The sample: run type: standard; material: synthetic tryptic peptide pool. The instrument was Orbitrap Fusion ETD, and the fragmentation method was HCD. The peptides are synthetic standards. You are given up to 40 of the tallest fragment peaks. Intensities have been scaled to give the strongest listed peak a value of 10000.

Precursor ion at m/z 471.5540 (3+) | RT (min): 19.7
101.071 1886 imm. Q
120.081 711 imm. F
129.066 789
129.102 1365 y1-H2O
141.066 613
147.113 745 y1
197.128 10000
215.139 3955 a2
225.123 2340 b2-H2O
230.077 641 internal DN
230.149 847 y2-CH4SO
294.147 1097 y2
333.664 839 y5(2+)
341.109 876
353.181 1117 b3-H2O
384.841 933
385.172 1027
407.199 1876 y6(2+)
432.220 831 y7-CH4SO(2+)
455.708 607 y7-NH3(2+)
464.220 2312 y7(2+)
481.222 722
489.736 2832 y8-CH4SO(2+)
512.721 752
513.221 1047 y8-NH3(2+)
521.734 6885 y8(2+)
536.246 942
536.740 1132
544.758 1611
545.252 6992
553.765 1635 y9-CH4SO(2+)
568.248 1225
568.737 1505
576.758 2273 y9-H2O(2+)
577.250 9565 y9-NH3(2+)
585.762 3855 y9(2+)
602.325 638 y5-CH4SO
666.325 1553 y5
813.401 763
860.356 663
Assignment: ELQDNFSREM(ox)K, 0.99
PTMs: oxidation on M10
Molecular formula: C58H93N17O22S
Precursor error: -0.0 ppm
Share of listed intensity explained: 63%
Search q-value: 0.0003
Precursor neutral mass: 1411.640 Da
Residues the ladder does not order: E1-L2, S7-E9